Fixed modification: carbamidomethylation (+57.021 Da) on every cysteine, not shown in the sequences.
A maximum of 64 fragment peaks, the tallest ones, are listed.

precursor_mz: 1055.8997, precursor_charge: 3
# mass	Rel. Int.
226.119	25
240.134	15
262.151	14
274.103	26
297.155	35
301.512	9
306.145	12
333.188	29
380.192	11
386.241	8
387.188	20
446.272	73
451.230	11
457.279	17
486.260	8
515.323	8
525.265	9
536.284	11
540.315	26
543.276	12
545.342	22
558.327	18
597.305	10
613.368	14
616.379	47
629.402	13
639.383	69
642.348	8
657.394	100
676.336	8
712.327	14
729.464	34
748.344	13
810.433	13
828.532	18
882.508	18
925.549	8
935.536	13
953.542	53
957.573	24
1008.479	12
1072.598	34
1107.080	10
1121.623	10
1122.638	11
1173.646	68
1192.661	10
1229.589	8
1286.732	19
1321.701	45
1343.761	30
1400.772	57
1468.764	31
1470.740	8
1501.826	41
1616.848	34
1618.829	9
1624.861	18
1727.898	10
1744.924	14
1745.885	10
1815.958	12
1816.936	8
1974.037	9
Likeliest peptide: AAK[Methyl]TATVPQAPAAGTAQDTGGLTDEVIAVLASR
Reliability: probable, 85%
Also possible: none
PTMs: methylation on K3; Formula: C135H229N39O48; Mass error: +3.0 ppm; Intensity explained: 77%; Order not shown by the fragments: A1-T4, P8-Q9, P11-A12, G14-T15, S32-R33
Fragment assignments: y2 +SR = 262.151; y3 +A = 333.188; y4 +L = 446.272; y5 +V = 545.342; y6 +A = 616.379; y7 +I = 729.464; y8 +V = 828.532; y9 +E = 957.573; y10 +D = 1072.598; y11 +T = 1173.646; y12 +L = 1286.732; y13 +G = 1343.761; y14 +G = 1400.772; y15 +T = 1501.826; y16 +D = 1616.848; y17 +Q = 1744.924; y18 +A = 1815.958; y20 +GT = 1974.037; y23 2+ +PAA = 1107.080; b4 = 386.241; b5 +A = 457.279; b6 +T = 558.327; b7 +V = 657.394; b9 +PQ = 882.508; b10 +A = 953.542; b12 +PA = 1121.623; b13 +A = 1192.661; y17-NH3 = 1727.898; b6-H2O = 540.315; b7-H2O = 639.383; b10-H2O = 935.536; a7 = 629.402; a10 = 925.549; internal-PQ = 226.119; internal-APA = 240.134; internal-DTG = 274.103; internal-PQA = 297.155; internal-GLTD = 387.188; internal-PQAPAA = 536.284

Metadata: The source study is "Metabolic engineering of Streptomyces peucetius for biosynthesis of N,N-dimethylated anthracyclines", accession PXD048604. Source species: Streptomyces peucetius subsp. caesius. The sample was digested using trypsin. The peptide ions were fragmented by HCD; the mass spectrometer was Q Exactive HF.